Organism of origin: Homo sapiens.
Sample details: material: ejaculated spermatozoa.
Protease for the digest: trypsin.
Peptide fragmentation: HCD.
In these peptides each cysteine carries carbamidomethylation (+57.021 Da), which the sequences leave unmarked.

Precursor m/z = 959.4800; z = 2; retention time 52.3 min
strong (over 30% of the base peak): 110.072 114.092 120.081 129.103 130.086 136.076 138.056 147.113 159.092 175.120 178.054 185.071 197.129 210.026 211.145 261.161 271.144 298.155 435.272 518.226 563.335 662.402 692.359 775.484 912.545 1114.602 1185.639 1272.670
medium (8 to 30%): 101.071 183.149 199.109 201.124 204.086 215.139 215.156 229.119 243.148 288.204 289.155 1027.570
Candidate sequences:
1) [Acetyl]-VFNDQSASDHIVQFLR: 99%
Chemical formula: C85H128N24O27
Error: +3.8 ppm
Explained intensity: 59%
Residues whose order the peaks leave open: V1-F2, N3-D4
Fragment matches: 101.071 is immonium Q, 110.072 is immonium H, 114.092 is a1, 120.081 is immonium F, 175.120 is y1, 261.161 is a2, 271.144 is b2-H2O, 288.204 is y2, 289.155 is b2, 435.272 is y3, 518.226 is b4, 563.335 is y4, 662.402 is y5, 692.359 is y12-NH3²⁺, 775.484 is y6, 912.545 is y7, 1027.570 is y8, 1114.602 is y9, 1185.639 is y10, 1272.670 is y11